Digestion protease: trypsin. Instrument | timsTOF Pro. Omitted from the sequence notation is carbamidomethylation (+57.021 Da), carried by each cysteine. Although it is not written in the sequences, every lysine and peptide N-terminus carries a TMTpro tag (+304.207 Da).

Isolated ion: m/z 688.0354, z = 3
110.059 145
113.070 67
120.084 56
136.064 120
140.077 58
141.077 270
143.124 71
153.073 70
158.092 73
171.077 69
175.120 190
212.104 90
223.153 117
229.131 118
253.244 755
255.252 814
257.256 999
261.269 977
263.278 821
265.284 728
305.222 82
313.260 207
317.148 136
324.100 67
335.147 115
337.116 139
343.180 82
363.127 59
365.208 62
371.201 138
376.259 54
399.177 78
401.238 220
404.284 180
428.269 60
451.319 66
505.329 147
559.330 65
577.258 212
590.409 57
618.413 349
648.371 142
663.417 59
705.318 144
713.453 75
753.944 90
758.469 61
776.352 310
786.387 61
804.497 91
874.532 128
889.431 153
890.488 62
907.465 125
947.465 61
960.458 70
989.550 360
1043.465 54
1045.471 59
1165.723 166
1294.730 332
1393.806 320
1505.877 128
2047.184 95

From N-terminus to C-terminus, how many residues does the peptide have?
Residue count: 17.

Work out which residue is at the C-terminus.
Arginine [R].

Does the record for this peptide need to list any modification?
No, there is none to report.

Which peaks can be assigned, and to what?
ion	m/z
y1 +R	175.120
y5	577.258
y6 +Q	705.318
y7 +A	776.352
y8 +L	889.431
y9 +A	960.458
b1 +V	404.284
b2 +T	505.329
b3 +I	618.413
b6 +ANA	874.532
b7 +D	989.550
y1-NH3	158.092
a3	590.409

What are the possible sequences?
VTIANADLALAQGDTER (prob. 90%)